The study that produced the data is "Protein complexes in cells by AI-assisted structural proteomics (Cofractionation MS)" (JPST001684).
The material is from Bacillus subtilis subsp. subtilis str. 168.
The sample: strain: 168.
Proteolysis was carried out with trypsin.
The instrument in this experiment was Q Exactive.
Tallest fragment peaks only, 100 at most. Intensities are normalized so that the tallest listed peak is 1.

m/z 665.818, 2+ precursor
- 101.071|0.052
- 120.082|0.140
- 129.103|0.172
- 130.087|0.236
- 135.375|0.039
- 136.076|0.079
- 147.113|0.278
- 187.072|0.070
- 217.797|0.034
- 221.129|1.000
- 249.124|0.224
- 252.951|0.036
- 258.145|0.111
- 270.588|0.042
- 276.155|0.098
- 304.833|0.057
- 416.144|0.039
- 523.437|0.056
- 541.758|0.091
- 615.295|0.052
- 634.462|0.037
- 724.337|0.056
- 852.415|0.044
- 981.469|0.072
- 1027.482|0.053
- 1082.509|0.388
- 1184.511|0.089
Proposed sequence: TFTEQREYEK
Match confidence: 99%
Modified residues: none | Cleavages seen: 6 of 9 | Taxon: Bacillus subtilis | Observed mass: 1329.621 Da | Order not shown by the fragments: Q5-Y8
Annotation:
| m/z | ion |
|---|---|
| 101.07 | imm. Q |
| 120.08 | imm. F |
| 129.10 | y1-H2O |
| 130.09 | y1-NH3 |
| 136.08 | imm. Y |
| 147.11 | y1 |
| 221.13 | a2 |
| 249.12 | b2 |
| 258.15 | y2-H2O |
| 276.16 | y2 |
| 541.76 | y8²⁺ |
| 615.30 | y9²⁺ |
| 852.42 | y6 |
| 981.47 | y7 |
| 1082.51 | y8 |
| 1184.51 | b9 |